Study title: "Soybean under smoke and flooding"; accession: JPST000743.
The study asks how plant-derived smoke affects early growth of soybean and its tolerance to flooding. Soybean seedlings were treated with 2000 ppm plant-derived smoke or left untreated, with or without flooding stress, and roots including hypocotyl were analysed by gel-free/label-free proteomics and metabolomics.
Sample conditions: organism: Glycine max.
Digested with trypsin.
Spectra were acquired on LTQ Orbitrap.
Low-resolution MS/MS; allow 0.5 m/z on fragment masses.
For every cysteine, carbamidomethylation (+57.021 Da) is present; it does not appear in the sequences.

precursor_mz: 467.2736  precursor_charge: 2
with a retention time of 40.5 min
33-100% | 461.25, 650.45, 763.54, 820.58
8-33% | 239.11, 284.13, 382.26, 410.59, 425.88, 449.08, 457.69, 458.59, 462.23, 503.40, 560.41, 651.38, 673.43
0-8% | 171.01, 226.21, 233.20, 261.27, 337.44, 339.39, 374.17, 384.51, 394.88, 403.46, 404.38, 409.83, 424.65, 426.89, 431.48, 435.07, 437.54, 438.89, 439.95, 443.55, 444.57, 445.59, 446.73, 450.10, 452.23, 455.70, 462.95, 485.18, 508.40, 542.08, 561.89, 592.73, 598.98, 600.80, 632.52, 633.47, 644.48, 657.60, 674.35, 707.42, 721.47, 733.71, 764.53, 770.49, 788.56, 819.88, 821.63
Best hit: IGIFELNK [99%]
Modified residues: none | Precursor mass error: -0.5 ppm | Backbone bonds with an ion: 6 of 7
Fragment matches:
y2 261.27
b3 284.13
y6++ 382.26
b4 431.48
precursor-H2O++ 458.59
y4 503.40
b5 560.41
y5-H2O 632.52
y5 650.45
y5 13C 651.38
b6 673.43
b6 13C 674.35
y6 763.54
y6 13C 764.53
b7-NH3 770.49
y7 820.58
y7 13C 821.63